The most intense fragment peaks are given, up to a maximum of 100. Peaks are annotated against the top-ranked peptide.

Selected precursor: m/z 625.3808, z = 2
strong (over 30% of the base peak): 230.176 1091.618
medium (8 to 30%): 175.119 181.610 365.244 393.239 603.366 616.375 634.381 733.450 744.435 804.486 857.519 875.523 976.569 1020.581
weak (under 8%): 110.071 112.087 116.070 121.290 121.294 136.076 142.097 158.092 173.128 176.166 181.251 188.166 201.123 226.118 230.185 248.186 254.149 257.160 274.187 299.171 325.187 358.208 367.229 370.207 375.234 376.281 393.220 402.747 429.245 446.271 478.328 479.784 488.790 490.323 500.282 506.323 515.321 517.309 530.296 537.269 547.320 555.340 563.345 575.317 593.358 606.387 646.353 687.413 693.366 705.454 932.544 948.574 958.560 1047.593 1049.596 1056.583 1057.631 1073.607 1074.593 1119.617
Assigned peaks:
mz,ion
175.12,y1 +R
274.19,y2 +V
375.23,y3 +T
446.27,y4 +A
517.31,y5 +A
616.38,y6 +V
687.41,y7 +A
744.44,y8 +G
857.52,y9 +L
393.24,b1 +(tmt)-Y
506.32,b2 +L
563.35,b3 +G
634.38,b4 +A
733.45,b5 +V
804.49,b6 +A
875.52,b7 +A
976.57,b8 +T
158.09,y1-NH3
257.16,y2-NH3
358.21,y3-NH3
429.25,y4-NH3
500.28,y5-NH3
958.56,b8-H2O
1057.63,b9-H2O
365.24,a1
478.33,a2
705.45,a5
948.57,a8
173.13,int(TV-CO)
201.12,int(TV)
299.17,int(GAVA)
112.09,imm. R-NH3
136.08,imm. Y
Ranking:
#1 (tmt)-YLGAVAATVR: 0.99
Mods: a TMT 6/10/11-plex tag on the N-terminus
Elemental formula: C54[13C]4H97N14[15N]O15
Precursor mass error: +6.2 ppm
Matched intensity: 50%
Cleavages seen: 9 of 9
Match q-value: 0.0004
Protein match: Small ribosomal subunit protein uS2 (rpsB, P0A7V2)
Species: Escherichia coli
Cleavage: one end was not made by the enzyme
Residues whose order the peaks leave open: none

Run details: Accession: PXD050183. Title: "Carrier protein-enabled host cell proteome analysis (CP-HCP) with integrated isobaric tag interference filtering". The sample comes from Escherichia coli. Conditions of this sample: strain: DH5-alpha; material: cell lysate digest; medium: LB broth. Protein digestion was performed with trypsin. Instrument: Orbitrap Fusion, HCD.